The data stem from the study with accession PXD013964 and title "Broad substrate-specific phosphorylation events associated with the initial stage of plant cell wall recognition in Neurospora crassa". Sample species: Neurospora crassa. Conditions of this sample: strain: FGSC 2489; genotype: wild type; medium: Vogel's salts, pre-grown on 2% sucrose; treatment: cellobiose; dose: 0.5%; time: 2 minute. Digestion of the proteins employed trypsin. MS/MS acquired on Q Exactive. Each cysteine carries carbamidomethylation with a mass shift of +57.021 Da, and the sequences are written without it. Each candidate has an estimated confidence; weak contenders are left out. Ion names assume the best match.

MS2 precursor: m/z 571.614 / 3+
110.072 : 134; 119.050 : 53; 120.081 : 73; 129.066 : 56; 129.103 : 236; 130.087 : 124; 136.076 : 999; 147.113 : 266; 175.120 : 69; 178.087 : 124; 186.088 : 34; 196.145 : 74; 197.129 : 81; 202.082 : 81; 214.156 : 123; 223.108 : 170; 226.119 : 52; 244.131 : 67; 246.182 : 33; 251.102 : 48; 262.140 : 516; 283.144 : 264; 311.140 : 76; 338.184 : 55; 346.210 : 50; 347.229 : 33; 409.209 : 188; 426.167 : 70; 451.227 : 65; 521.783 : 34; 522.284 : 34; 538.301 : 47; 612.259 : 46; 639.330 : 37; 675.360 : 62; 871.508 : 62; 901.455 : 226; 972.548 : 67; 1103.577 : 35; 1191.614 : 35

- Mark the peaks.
  y1-H2O 129.103
y1-NH3 130.087
imm(Y) 136.076
y1 147.113
internal GGA 186.088
internal SGG 202.082
a2 223.108
y2 246.182
b2 251.102
y3 347.229
y12²⁺ 639.330
y8 871.508
y9 972.548
y10 1103.577

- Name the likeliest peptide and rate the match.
  - YSGGASSMTGDRPVTVK (confidence 99%)